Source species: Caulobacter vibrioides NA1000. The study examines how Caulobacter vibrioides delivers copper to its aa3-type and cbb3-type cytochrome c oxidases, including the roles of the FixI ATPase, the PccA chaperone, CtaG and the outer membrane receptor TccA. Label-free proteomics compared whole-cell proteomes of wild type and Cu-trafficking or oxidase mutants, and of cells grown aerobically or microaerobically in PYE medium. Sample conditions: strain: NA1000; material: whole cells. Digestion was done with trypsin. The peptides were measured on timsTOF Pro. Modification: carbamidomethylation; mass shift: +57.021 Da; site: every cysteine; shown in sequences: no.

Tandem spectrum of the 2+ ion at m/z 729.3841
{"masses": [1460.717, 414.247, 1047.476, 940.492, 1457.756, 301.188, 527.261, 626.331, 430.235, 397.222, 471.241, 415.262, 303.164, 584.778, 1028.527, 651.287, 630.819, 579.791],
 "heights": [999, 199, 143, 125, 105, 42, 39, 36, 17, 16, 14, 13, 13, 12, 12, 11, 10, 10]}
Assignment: KASASAEAQALEPGK
Assignment confidence: 60%
Close rivals: -
Ion assignments: 301.188 = y3, 430.235 = y4, 1028.527 = b11, 1457.756 = precursor